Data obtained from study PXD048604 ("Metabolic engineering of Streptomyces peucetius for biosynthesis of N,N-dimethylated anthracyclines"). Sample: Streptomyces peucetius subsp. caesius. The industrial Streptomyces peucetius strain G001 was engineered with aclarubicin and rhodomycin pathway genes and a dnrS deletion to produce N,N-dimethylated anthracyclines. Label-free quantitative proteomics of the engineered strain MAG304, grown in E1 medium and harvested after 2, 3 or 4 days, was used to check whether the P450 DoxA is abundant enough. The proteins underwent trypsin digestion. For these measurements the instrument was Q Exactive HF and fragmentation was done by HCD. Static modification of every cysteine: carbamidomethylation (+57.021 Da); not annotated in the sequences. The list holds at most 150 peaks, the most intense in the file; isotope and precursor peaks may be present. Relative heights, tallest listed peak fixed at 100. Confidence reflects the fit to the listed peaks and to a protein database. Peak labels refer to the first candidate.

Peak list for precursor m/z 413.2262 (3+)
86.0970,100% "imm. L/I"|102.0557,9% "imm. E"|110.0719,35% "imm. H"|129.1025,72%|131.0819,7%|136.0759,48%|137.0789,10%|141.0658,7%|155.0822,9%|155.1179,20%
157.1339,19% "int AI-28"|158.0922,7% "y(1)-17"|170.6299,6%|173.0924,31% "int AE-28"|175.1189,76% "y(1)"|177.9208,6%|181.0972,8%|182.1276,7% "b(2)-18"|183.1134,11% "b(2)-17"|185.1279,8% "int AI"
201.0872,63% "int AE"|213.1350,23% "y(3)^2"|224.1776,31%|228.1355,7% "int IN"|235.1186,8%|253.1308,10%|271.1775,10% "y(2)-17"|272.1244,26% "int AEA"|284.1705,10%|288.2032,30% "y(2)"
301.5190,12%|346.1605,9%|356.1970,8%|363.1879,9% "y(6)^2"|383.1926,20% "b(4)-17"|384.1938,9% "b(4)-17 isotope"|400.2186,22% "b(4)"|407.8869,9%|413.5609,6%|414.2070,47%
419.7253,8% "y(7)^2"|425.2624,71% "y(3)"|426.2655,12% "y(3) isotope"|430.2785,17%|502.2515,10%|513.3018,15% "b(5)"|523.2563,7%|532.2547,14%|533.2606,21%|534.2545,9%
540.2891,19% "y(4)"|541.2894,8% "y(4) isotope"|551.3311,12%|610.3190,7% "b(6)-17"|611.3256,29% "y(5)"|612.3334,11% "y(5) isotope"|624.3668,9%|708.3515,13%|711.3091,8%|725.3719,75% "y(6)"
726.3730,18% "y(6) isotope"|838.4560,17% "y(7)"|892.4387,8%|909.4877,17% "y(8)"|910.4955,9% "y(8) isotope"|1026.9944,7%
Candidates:
1. KAEAINADHIR [99%]
Modifications: none | Calculated monoisotopic mass: 1236.6575 Da | Mass error: -0.6 ppm | Share of listed intensity explained: 64% | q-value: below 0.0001 | Precursor neutral mass: 1236.657 Da | Residues whose order the peaks leave open: K1-E3